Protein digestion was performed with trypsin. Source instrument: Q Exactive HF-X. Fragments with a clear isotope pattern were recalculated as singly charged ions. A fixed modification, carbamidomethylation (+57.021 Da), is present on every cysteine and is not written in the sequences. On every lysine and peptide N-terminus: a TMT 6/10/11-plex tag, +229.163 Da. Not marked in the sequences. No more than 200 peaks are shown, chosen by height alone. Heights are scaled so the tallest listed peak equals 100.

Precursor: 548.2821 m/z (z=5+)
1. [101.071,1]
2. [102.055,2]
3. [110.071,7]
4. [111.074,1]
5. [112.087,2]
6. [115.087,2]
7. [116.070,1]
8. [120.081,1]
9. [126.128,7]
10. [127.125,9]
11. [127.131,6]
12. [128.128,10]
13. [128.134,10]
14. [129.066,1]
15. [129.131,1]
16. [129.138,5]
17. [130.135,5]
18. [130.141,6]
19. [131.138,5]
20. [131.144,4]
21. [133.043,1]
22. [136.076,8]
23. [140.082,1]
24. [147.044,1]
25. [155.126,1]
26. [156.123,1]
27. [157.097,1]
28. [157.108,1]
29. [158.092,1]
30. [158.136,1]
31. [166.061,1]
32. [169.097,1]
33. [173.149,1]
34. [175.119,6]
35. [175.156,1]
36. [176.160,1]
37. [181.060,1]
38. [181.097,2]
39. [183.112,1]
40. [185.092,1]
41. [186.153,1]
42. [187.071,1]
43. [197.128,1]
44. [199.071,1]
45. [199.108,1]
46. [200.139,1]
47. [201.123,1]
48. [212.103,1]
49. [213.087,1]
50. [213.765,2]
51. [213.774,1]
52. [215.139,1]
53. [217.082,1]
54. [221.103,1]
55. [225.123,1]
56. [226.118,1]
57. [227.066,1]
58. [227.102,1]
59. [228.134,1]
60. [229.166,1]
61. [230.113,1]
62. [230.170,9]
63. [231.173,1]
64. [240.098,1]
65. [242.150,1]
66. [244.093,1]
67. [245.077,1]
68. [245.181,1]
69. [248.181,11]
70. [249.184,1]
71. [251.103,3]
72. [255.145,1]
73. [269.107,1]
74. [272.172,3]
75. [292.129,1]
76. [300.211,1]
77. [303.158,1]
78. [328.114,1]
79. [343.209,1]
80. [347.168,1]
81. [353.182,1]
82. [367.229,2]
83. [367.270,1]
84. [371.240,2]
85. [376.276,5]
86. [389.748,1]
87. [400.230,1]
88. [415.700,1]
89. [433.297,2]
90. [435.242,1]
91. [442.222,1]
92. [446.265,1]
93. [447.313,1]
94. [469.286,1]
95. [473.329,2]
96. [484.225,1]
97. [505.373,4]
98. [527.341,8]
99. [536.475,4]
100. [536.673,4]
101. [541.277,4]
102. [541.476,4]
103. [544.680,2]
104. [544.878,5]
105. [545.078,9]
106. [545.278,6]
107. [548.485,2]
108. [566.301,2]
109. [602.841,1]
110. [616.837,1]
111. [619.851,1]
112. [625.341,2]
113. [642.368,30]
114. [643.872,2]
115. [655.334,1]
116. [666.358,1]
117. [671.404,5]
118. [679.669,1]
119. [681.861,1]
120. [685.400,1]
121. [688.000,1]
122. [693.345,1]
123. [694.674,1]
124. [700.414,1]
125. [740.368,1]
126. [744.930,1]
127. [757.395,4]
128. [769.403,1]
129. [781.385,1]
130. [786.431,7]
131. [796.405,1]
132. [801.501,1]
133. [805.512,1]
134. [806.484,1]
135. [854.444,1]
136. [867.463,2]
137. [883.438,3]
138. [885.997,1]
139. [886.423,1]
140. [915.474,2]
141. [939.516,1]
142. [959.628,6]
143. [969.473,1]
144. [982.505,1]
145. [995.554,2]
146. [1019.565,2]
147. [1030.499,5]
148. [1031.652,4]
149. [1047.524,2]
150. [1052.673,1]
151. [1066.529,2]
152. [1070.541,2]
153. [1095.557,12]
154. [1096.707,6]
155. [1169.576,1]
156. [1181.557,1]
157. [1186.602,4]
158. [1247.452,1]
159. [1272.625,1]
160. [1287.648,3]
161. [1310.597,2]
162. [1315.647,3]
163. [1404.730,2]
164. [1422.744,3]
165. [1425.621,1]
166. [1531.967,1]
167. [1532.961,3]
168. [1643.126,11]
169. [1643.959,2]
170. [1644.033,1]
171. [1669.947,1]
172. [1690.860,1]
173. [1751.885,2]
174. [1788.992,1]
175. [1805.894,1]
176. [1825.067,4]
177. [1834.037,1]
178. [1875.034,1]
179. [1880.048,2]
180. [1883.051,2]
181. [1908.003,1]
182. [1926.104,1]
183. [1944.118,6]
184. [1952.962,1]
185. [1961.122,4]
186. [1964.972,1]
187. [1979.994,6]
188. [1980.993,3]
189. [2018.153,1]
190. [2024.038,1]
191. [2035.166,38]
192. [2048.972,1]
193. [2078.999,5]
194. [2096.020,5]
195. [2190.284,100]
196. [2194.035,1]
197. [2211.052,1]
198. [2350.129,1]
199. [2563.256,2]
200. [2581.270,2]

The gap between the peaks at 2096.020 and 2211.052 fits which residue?
The residue mass of aspartate (D) is 115.027, which matches the gap of 115.032.

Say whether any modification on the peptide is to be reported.
Modifications to report: none.

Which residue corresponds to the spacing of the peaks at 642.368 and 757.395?
A difference of 115.027 is observed; it matches aspartate (D), residue mass 115.027.

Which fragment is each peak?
[(175.119, "y1 +R"), (272.172, "y2 +P"), (371.240, "y3 +V"), (527.341, "y4 +R"), (642.368, "y5 +D"), (757.395, "y6 +D"), (969.473, "y8 +PD"), (1422.744, "y12"), (854.444, "y14++ +RE"), (671.404, "b4"), (786.431, "b5 +D"), (915.474, "b6 +E"), (1030.499, "b7 +D"), (1186.602, "b8 +R"), (1315.647, "b9 +E"), (2096.020, "b16"), (2211.052, "b17 +D"), (2563.256, "b20 +RVP"), (157.108, "y1-H2O"), (158.092, "y1-NH3"), (255.145, "y2-NH3"), (625.341, "y5-NH3"), (740.368, "y6-NH3"), (1404.730, "y12-H2O"), (1690.860, "y14-NH3"), (1805.894, "y15-NH3"), (2048.972, "y17-H2O"), (769.403, "b5-NH3"), (1169.576, "b8-NH3"), (1751.885, "b13-NH3"), (2078.999, "b16-NH3"), (2194.035, "b17-NH3"), (2350.129, "b18-NH3"), (1287.648, "a9"), (544.680, "precursor-H2O^5"), (544.878, "precursor-NH3^5"), (328.114, "internal PDD"), (666.358, "internal PSLRPD"), (102.055, "imm. E"), (112.087, "imm. R-NH3"), (230.170, "tag ion"), (126.128, "reporter"), (127.125, "reporter"), (127.131, "reporter"), (128.128, "reporter"), (128.134, "reporter"), (129.131, "reporter"), (129.138, "reporter"), (130.135, "reporter"), (130.141, "reporter"), (131.138, "reporter"), (131.144, "reporter"), (231.173, "tag ion isotope"), (545.078, "precursor-NH3^5 isotope"), (545.278, "precursor-NH3^5 2nd isotope")]

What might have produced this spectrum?
RLGDDEDREPSLRPDDDRVPR
Assignment confidence: confident
Alternatives: nothing close

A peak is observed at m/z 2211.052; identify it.
mz=2211.052; ion=b17; description=the first 17 residues (RLGDDEDREPSLRPDDD), charge 1+